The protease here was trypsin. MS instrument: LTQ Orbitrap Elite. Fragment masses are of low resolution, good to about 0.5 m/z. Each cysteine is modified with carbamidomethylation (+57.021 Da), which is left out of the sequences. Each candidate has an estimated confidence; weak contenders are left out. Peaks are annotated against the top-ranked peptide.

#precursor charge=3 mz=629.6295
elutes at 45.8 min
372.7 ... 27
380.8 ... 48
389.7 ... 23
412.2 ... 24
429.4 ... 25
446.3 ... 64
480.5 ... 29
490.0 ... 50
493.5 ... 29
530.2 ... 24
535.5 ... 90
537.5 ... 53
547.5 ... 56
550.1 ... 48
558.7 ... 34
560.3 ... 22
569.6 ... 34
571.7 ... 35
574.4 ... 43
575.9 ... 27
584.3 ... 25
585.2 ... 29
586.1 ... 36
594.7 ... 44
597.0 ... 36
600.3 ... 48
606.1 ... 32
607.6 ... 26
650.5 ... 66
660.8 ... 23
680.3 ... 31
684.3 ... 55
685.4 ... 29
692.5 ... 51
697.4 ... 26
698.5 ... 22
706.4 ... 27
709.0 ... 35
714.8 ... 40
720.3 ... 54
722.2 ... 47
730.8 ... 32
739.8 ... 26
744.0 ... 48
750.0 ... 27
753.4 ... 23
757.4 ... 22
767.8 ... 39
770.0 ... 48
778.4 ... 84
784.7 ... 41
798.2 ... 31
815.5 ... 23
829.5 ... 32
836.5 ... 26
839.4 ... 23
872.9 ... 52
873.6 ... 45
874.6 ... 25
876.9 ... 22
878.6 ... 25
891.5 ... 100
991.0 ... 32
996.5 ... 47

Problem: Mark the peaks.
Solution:
- 778.4: y6
- 389.7: y6 2+
- 891.5: y7
- 446.3: y7 2+
- 584.3: y9 2+
- 714.8: y11 2+
- 829.5: y13 2+
- 720.3: b6
- 996.5: b8
- 750.0: b12 2+

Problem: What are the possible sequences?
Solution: DNTQNM[Oxidation]LYLQM[Oxidation]NTLR
How sure: 99%

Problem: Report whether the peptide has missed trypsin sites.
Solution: There are none.

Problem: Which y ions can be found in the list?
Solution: y6, y7, y9, y11 and y13.

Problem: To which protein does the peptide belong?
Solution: RCG21092 (rCG_21092, A6KDI1, Rattus norvegicus), residues 94 to 108; the same sequence is also encoded elsewhere (other genes: 1).